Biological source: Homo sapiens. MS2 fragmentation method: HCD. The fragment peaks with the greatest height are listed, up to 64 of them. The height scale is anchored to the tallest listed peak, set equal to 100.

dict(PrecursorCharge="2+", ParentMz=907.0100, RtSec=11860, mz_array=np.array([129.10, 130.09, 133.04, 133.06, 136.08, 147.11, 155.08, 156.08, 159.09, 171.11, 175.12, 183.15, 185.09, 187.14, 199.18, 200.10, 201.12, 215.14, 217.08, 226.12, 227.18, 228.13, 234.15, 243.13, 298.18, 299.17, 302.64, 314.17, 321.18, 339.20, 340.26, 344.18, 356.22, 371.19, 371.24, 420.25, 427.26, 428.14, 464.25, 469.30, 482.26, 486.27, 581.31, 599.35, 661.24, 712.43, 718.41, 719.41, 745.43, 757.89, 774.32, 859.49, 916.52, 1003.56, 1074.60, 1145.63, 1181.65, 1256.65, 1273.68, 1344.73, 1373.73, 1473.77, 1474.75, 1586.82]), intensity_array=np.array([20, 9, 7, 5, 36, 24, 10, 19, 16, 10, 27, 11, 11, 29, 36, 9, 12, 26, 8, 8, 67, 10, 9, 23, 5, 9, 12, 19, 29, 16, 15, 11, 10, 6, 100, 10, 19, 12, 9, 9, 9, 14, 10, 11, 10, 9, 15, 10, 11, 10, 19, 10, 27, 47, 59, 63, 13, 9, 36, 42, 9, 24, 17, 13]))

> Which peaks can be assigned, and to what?
* 175.12 = y1+
* 199.18 = a2+
* 200.10 = internal-AQ
* 215.14 = internal-LE-CO
* 227.18 = b2+
* 243.13 = internal-LE
* 314.17 = internal-LEA
* 340.26 = b3+
* 356.22 = internal-LLE
* 371.24 = y3+
* 427.26 = internal-LLEA
* 469.30 = b4+
* 486.27 = y4+
* 599.35 = y5+
* 916.52 = y8+
* 1003.56 = y9+
* 1074.60 = y10+
* 1145.63 = y11+
* 1273.68 = y12+
* 1344.73 = y13+
* 1473.77 = y14+

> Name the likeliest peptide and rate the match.
ILLEAQAASGFLLDPVR 99%

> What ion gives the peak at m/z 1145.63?
m/z 1145.63 is assigned as y11+, that is, the last 11 residues (AASGFLLDPVR), charge 1+.

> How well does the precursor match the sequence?
Compared with the calculated m/z (907.0145), the error amounts to -5.0 ppm.